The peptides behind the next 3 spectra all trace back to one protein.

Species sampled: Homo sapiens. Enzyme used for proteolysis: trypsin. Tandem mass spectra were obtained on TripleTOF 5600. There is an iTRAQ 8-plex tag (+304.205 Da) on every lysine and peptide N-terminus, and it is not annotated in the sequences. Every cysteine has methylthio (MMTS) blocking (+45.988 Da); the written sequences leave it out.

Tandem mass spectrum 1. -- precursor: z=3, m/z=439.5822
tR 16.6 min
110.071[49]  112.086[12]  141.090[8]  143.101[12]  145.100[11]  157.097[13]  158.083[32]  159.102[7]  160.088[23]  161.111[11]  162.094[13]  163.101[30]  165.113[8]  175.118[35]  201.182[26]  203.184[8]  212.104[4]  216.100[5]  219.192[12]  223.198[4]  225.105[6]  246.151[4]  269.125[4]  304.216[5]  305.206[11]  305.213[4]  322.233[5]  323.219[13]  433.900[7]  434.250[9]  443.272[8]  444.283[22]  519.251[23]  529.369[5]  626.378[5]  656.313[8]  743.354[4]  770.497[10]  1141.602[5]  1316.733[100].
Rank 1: RLSHSQER (0.99)
What each peak is:
immonium H 110.07
immonium R-NH3 112.09
y1 175.12
intact tag 305.21
precursor-NH3+++ 433.90
b5-H2O++ 434.25
b5++ 443.27
y4 519.25
y5 656.31
y6 743.35
precursor 1316.73

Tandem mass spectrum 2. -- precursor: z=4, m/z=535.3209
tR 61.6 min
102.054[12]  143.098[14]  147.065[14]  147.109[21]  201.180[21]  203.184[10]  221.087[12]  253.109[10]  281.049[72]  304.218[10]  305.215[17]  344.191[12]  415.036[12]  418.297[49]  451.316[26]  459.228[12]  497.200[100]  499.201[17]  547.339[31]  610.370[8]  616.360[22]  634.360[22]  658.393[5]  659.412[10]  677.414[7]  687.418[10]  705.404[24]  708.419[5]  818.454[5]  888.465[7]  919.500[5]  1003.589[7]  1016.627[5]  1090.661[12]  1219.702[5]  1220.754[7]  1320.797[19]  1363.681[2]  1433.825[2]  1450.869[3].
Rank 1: LESALTELEQLRK (0.99)
What each peak is:
immonium E 102.05
y2++ 304.22
intact tag 305.22
b1 418.30
y1 451.32
b2 547.34
y7++ 610.37
b3-H2O 616.36
b3 634.36
a4 677.41
b4 705.40
y9-H2O++ 708.42
y8 1320.80

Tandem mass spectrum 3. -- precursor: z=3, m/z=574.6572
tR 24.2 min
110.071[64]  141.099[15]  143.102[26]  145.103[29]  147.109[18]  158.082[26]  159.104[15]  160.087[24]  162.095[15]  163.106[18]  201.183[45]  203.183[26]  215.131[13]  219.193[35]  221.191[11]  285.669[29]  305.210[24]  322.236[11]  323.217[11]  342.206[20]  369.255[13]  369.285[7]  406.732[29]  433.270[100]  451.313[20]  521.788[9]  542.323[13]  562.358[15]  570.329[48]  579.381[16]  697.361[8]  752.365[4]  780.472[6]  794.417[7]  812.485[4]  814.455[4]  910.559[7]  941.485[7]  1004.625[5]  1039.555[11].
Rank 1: QHLEETTQK (0.99)
What each peak is:
immonium H 110.07
b2++ 285.67
intact tag 305.21
b3++ 342.21
b4++ 406.73
b1 433.27
y1 451.31
y2-NH3 562.36
b2 570.33
y2 579.38
b5 941.49
y6 1039.56

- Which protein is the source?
  Nucleoprotein TPR (TPR, P12270).